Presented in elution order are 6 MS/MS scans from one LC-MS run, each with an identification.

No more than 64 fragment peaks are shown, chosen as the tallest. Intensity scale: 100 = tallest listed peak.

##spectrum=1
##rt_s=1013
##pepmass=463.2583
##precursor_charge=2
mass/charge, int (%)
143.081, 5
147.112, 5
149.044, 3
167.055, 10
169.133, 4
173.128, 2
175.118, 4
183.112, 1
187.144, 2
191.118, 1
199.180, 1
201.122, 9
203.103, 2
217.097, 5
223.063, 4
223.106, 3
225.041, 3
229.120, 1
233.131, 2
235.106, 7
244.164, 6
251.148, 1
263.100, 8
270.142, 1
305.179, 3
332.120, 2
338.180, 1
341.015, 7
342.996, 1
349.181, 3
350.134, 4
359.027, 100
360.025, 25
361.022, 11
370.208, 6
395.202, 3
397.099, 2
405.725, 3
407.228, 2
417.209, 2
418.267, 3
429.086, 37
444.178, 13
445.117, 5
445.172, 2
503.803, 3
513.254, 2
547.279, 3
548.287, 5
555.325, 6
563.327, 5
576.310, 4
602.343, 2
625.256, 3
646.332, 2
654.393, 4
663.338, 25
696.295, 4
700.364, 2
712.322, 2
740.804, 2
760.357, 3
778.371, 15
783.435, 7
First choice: AAEVHLGTK
Posterior probability: 85%
Not ruled out: none of these (15%)
Molecular formula: C40H68N12O13
Monoisotopic mass: 924.5029 Da
Bonds covered: 6 of 8
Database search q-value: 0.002
Precursor neutral mass: 924.502 Da
Annotation:
143.08  b(2)
147.11  y(1)
201.12  y(4)-NH3++
305.18  y(3)
418.27  y(4)
555.33  y(5)
654.39  y(6)
783.44  y(7)

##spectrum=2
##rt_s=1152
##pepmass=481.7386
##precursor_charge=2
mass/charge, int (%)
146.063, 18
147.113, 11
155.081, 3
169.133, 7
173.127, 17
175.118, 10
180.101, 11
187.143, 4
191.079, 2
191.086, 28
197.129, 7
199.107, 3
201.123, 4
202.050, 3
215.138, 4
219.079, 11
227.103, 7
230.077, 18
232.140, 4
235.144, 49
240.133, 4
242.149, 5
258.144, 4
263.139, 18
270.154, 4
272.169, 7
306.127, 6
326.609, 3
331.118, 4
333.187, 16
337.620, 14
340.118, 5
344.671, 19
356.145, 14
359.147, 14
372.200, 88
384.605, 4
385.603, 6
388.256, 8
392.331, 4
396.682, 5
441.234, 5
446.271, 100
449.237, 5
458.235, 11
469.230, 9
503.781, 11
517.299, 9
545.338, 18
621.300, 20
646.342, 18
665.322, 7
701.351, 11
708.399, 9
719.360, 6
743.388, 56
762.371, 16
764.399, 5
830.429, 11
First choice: MSPEEIQK isolated at M+1
Posterior probability: 99%
Molecular formula: C40H68N10O15S
Monoisotopic mass: 960.4586 Da
Bonds covered: 6 of 7
Precursor neutral mass: 961.463 Da (M+1 peak)
Annotation:
147.11  y(1)
191.09  a(2)
219.08  b(2)
258.14  y(2)-NH3
356.15  int(PEE)
372.20  y(6)++
388.26  y(3)
469.23  int(PEEI)
517.30  y(4)
646.34  y(5)
743.39  y(6)
830.43  y(7)

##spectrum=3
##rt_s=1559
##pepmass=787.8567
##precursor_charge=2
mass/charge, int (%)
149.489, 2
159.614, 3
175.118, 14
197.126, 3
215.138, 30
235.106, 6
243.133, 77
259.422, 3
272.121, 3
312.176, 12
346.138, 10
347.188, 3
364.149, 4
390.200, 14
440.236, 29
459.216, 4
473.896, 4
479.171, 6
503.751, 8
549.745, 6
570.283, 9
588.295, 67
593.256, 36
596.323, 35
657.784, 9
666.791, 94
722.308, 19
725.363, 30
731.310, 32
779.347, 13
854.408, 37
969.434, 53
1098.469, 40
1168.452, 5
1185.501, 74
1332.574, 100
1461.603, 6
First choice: IEFSEDEEGVQHR
Posterior probability: 99%
Molecular formula: C66H99N19O26
Monoisotopic mass: 1573.7009 Da
Bonds covered: 11 of 12
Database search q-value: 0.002
Precursor neutral mass: 1573.699 Da
Annotation:
175.12  y(1)
215.14  a(2)
235.11  int(FS)
243.13  b(2)
312.18  y(2)
346.14  int(EFS-H2O)
364.15  int(EFS)
390.20  b(3)
440.24  y(3)
459.22  b(4)-H2O
479.17  int(FSED)
549.75  y(9)++
593.26  y(10)++
596.32  y(5)
657.78  y(11)-H2O++
666.79  y(11)++
722.31  y(12)-H2O++
725.36  y(6)
731.31  y(12)++
779.35  parent-NH3++
854.41  y(7)
969.43  y(8)
1098.47  y(9)
1185.50  y(10)
1332.57  y(11)
1461.60  y(12)

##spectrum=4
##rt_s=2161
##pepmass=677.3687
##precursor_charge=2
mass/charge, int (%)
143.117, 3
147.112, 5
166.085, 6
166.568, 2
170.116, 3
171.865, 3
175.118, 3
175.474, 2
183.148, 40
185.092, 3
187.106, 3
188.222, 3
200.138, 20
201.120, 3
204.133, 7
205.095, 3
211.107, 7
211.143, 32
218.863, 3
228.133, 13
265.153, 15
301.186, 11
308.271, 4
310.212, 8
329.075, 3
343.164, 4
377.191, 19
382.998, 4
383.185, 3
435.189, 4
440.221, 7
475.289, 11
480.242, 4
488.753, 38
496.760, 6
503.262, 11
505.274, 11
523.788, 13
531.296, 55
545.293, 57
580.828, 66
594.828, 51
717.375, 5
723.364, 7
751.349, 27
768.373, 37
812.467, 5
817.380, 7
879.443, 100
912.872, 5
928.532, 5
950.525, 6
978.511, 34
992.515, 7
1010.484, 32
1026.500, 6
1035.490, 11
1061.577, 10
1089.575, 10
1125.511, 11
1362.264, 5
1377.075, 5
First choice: YGRPGGYKPIVF
Posterior probability: 99%
Molecular formula: C66H96N16O15
Monoisotopic mass: 1352.7241 Da
Bonds covered: 6 of 11
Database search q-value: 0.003
Protein match: alpha,alpha-trehalose-phosphate synthase (UDP-forming) (AT9943_LOCUS7066, A0A7G2EA07)
Species: Arabidopsis thaliana
Precursor neutral mass: 1352.723 Da
Annotation:
166.09  y(1)
265.15  y(2)
310.21  int(PIV)
377.19  b(3)
440.22  b(8)++
475.29  y(4)
480.24  b(9)-NH3++
488.75  b(9)++
503.26  int(PGGYK)
545.29  b(10)++
594.83  b(11)++
751.35  b(7)
879.44  b(8)
1061.58  a(10)
1089.58  b(10)

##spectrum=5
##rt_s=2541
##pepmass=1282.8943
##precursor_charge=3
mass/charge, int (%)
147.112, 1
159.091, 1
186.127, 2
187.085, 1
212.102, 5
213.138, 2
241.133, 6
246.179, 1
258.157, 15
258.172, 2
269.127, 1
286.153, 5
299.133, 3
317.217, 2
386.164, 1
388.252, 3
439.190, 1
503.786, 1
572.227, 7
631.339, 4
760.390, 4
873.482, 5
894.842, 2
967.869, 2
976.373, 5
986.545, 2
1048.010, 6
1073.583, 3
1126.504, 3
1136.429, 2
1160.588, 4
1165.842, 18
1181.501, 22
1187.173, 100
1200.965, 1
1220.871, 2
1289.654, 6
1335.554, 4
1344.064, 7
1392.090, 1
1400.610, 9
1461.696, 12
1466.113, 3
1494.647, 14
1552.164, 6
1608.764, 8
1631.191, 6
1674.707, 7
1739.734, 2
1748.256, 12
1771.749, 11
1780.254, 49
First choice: WVPNSSADGMLSNSM[+15.9949]HDNNYFGDESSIIENEAAVK isolated at M+2
Posterior probability: 95%
Molecular formula: C162H242N44O61S2
Monoisotopic mass: 3843.6628 Da
Bonds covered: 18 of 34
Precursor neutral mass: 3845.661 Da (M+2 peak)
Annotation:
147.11  y(1)
159.09  imm W
212.10  int(PN)
246.18  y(2)
258.16  a(2)
286.15  b(2)
299.13  int(PNS)
317.22  y(3)
386.16  int(PNSS)
388.25  y(4)
572.23  int(PNSSAD)
631.34  y(6)
986.55  y(9)
1073.58  y(10)
1126.50  y(20)++
1187.17  y(33)+++
1289.65  y(12)
1335.55  y(24)-NH3++
1344.06  y(24)++
1392.09  y(25)-NH3++
1400.61  y(25)++
1461.70  y(14)
1494.65  y(27)++
1552.16  y(28)++
1608.76  y(15)
1631.19  y(30)++
1674.71  y(31)++
1748.26  y(33)-CH4SO++
1771.75  y(33)-NH3++
1780.25  y(33)++

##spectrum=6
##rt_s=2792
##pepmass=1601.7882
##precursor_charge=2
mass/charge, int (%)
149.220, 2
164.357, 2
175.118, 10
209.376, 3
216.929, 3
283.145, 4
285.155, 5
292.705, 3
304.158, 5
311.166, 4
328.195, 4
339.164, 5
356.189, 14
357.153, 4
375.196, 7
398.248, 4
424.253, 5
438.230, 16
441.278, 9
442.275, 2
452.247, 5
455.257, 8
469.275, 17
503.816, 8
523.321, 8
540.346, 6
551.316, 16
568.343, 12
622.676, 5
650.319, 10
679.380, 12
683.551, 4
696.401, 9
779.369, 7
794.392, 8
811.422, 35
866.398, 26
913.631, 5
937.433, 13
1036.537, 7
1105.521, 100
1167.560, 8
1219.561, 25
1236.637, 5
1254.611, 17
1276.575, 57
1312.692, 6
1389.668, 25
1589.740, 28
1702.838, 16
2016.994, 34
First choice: LGNALVQDPQMSPFLEALGNPAASEQFAER isolated at M+2
Posterior probability: 99%
Molecular formula: C140H218N38O46S
Monoisotopic mass: 3199.5608 Da
Bonds covered: 22 of 29
Precursor neutral mass: 3201.562 Da (M+2 peak)
Annotation:
175.12  y(1)
285.16  b(3)
304.16  y(2)
328.20  a(4)
339.16  b(4)-NH3
356.19  b(4)
375.20  y(3)
441.28  a(5)
452.25  b(5)-NH3
469.28  b(5)
540.35  a(6)
551.32  b(6)-NH3
568.34  b(6)
650.32  y(5)
679.38  b(7)-NH3
696.40  b(7)
779.37  y(6)
794.39  b(8)-NH3
811.42  b(8)
866.40  y(7)
937.43  y(8)
1036.54  b(10)
1105.52  y(10)
1167.56  b(11)
1219.56  y(11)
1254.61  b(12)
1276.58  y(12)
1389.67  y(13)
1589.74  y(15)
1702.84  y(16)

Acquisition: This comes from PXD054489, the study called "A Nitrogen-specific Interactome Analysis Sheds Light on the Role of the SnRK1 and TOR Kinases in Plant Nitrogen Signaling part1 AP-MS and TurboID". The sample was taken from Arabidopsis thaliana. Experimental condition: strain: PSB-D cell culture; material: cell suspension culture cells. The protease here was trypsin. Source instrument: Q Exactive.